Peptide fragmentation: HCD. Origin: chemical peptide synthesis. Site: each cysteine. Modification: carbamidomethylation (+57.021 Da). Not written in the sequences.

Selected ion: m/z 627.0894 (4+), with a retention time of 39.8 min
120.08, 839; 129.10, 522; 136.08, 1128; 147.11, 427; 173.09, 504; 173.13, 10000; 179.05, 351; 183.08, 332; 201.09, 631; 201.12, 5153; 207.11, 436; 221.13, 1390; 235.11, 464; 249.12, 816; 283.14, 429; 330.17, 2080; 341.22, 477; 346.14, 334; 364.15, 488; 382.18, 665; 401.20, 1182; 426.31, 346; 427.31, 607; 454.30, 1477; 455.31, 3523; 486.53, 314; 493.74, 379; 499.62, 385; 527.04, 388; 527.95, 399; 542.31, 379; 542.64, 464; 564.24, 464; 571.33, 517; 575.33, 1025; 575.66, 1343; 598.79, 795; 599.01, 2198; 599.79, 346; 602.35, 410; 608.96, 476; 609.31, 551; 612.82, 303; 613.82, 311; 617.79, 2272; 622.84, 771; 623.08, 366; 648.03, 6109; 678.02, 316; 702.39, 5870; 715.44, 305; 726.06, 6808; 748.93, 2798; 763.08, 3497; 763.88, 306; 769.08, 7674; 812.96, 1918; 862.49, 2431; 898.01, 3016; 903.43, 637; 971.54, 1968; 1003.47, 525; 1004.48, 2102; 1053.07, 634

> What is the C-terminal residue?
K = lysine.

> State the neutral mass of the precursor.
The value is 2504.328 Da, the product of (m/z − 1.00728) and 4.

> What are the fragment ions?
173.13 → a2
769.08 → y21³⁺
726.06 → y20³⁺
648.03 → y18³⁺
702.39 → y19³⁺
201.12 → b2
898.01 → y17²⁺
748.93 → y14²⁺
862.49 → y16²⁺
599.01 → y17³⁺
330.17 → b3
971.54 → y18²⁺
812.96 → y15²⁺
575.66 → y16³⁺+i
401.20 → b4
136.08 → Imm-Y
575.33 → y16³⁺
120.08 → Imm-F
382.18 → int AYF
1053.07 → y19²⁺
201.09 → int EA
129.10 → y1-H2O
173.09 → int EA-CO
364.15 → int EAY
235.11 → int AY
542.64 → y15³⁺+i
207.11 → int AY-CO
147.11 → y1
602.35 → y6
499.62 → y14³⁺
542.31 → y15³⁺
346.14 → int EAY-H2O
183.08 → int EA-H2O
715.44 → y7

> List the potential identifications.
SLEAYFAVQPRPSSEKIAAIAEK (confidence 0.99)

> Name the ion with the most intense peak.
That's a2 at m/z 173.13, in other words the first 2 residues (SL), charge 1+, minus CO.

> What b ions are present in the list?
b2, b3 and b4.

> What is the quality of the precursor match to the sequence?
The calculated value is m/z 627.0891, and the resulting error is +0.4 ppm.

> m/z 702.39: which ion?
That's y19³⁺ at m/z 702.39, in other words the last 19 residues (YFAVQPRPSSEKIAAIAEK), charge 3+.